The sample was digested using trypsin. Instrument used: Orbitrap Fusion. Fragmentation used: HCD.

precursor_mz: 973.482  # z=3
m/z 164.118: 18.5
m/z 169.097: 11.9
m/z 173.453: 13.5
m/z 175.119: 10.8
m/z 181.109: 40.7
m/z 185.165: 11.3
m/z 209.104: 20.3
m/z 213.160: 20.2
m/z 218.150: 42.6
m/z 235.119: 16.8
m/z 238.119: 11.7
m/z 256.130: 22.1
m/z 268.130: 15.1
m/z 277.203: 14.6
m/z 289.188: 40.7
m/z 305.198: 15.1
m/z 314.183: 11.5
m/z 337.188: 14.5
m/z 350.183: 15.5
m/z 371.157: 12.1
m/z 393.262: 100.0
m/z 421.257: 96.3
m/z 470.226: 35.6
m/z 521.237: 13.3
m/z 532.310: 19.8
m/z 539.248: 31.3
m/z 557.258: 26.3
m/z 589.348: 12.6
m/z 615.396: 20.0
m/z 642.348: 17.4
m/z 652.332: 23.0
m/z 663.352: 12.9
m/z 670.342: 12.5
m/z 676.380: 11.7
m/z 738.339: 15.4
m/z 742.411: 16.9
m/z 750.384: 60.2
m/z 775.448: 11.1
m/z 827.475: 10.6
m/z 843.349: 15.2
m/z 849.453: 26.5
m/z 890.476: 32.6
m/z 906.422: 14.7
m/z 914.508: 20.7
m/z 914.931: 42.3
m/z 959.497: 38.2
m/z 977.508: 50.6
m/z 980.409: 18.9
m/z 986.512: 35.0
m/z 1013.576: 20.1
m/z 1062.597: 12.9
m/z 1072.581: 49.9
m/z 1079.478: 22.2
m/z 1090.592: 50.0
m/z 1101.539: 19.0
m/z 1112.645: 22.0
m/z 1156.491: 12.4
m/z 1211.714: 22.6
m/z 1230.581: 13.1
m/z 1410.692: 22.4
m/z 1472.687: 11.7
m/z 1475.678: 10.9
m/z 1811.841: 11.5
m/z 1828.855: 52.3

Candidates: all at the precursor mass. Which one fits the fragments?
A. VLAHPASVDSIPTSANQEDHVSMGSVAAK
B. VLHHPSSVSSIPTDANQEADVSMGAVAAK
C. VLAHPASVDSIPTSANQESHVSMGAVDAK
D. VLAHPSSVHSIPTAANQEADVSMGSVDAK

Answer: A

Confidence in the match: almost certain, 99%
Identified fragments: 169.097 -> int. PA | 181.109 -> int. AH-CO | 185.165 -> a2 | 209.104 -> int. AH | 213.160 -> b2 | 218.150 -> y2 | 235.119 -> int. HP | 238.119 -> int. PAS-H2O | 256.130 -> int. PAS | 289.188 -> y3 | 393.262 -> a4 | 421.257 -> b4 | 470.226 -> int. PASVD | 532.310 -> y6 | 557.258 -> int. PASVDS | 589.348 -> b6 | 663.352 -> y7 | 676.380 -> b7 | 750.384 -> y8 | 775.448 -> b8 | 849.453 -> y9 | 890.476 -> b9 | 906.422 -> y18-NH3^2 | 914.931 -> y18^2 | 959.497 -> b10-H2O | 977.508 -> b10 | 986.512 -> y10 | 1062.597 -> a11 | 1072.581 -> b11-H2O | 1090.592 -> b11 | 1101.539 -> y11 | 1230.581 -> y12 | 1472.687 -> y14 | 1811.841 -> y18-NH3 | 1828.855 -> y18
Probable co-eluting peptide: GFKGDEVVVVSPDVGGVKR, 2+, precursor 972.53. Ions: 175.119 -> y1 | 615.396 -> y6 | 827.475 -> y8 | 914.508 -> y9 | 1013.576 -> y10 | 1112.645 -> y11 | 1211.714 -> y12